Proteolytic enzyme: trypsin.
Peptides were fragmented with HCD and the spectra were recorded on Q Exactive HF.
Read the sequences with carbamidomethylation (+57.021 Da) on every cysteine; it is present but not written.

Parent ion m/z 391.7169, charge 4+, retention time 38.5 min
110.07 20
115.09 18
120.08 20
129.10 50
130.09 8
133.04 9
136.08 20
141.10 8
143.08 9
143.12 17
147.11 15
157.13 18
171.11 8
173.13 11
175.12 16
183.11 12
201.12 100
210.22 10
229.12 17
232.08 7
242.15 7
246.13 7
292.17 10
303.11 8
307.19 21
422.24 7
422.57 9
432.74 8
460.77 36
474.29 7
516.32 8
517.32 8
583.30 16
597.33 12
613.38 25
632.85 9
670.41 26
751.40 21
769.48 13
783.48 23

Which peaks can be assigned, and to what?
- 175.12: y1
- 516.32: y4
- 613.38: y5
- 307.19: y5++
- 783.48: y7
- 460.77: y8++
- 517.32: y9++
- 597.33: y10++
- 632.85: y11++
- 422.24: y11+++
- 229.12: b2
- 201.12: a2
- 115.09: int(AA-CO)
- 143.08: int(AA)
- 143.12: int(GL-CO)
- 171.11: int(GL)
- 232.08: int(AC)
- 303.11: int(AAC)
- 110.07: immonium H
- 133.04: immonium C(cam)
- 422.57: y11+++ iso1

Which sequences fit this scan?
DLAACIHGLPNVKR
Probability: 99%
Next best: n/a

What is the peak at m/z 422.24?
Ion: y11+++. m/z: 422.24. Corresponds to the last 11 residues (ACIHGLPNVKR), charge 3+.

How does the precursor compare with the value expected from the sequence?
Error in ppm: +2.1 (calculated m/z 391.7161).

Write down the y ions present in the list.
y1, y4, y5, y7, y8, y9, y10 and y11.

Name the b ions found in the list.
b2.